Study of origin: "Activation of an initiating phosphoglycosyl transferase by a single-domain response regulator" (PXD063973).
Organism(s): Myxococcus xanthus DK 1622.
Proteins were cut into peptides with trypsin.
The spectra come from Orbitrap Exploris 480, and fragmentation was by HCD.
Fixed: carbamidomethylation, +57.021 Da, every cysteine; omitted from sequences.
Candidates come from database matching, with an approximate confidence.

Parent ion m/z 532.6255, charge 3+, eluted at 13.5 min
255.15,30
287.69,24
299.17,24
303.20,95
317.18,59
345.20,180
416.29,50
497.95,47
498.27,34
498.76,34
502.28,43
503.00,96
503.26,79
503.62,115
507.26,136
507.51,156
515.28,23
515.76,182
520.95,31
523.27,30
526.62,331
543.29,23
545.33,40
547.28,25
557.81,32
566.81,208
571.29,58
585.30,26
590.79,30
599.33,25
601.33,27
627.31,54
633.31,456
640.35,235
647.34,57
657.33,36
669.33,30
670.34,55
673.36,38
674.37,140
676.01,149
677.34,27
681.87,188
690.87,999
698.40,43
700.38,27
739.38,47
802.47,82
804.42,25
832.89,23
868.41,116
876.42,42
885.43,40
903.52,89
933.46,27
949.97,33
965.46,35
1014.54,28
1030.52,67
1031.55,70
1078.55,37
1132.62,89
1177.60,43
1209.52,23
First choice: SKTFTQTKEELVGK [99%]
Molecular formula: C70H118N18O24
Calculated monoisotopic mass: 1594.8566 Da
Precursor mass error: -1.2 ppm
Bonds covered: 10 of 13
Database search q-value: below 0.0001
Protein match: Class II aldolase/adducin domain protein (MXAN_6732, Q1CXM4)
Residues: 2-15
Observed mass: 1594.855 Da
Order taken from the database: T5-Q6, V12-K14
What each peak is:
  299.17 b3-H2O+
  303.20 y3+
  317.18 b3+
  416.29 y4+
  503.62 y13+++
  526.62 precursor-H2O+++
  545.33 y5+
  547.28 b5-H2O+
  557.81 y10-H2O++
  566.81 y10++
  590.79 b10++
  640.35 y11++
  647.34 b11++
  674.37 y6+
  681.87 y12-H2O++
  690.87 y12++
  802.47 y7+
  903.52 y8+
  1014.54 y9-NH3+
  1132.62 y10+